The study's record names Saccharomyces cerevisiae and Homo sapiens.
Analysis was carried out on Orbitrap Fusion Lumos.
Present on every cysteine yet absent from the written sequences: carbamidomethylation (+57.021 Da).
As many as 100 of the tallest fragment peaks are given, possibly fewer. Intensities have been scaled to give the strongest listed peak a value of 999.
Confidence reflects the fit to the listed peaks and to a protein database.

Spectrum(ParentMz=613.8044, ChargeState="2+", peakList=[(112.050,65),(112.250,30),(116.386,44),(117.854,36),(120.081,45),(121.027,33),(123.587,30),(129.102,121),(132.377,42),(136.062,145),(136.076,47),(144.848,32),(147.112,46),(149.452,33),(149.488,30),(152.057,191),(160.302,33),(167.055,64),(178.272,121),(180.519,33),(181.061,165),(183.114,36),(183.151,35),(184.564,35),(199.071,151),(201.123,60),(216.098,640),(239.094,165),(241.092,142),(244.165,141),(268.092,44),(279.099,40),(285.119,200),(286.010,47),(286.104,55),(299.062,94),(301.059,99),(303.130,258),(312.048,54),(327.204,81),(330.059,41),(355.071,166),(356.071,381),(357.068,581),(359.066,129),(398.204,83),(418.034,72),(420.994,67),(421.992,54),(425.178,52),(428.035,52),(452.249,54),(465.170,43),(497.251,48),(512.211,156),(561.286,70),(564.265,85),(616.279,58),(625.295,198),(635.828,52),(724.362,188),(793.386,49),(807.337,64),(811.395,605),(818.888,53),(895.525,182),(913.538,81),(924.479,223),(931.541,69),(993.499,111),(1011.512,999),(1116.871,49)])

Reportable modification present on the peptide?
Yes, this peptide has phosphorylation on T9.

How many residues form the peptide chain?
Length: 11 residues.

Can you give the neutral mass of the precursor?
Evaluating 2 × (m/z − 1.00728) gives 1225.594 Da.

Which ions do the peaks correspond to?
y1 147.112
y2 244.165
y3 425.178
y4 512.211
y5 625.295
y6 724.362
y7 811.395
y8 924.479
y9 1011.512
b2 216.098
b3 303.130
y1-H2O 129.102
y3-H3PO4 327.204
y7-H2O 793.386
y9-H3PO4 913.538
y9-H2O 993.499
y9-H2O++ 497.251
y10-H2O++ 561.286
b2-NH3 199.071
b3-H2O 285.119
b3-NH3 286.104
b4-H2O 398.204
int. SL-H2O 183.114
int. SL 201.123

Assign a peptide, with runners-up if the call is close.
1. SQSLSVLST[+79.9663]PK (98%)

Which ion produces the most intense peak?
mz=1011.512; ion=y9; description=the last 9 residues (SLSVLSTPK), charge 1+

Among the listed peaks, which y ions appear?
y1, y2, y3, y4, y5, y6, y7, y8 and y9.

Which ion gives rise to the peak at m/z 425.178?
m/z: 425.178 | Ion: y3 | Description: the last 3 residues (TPK), charge 1+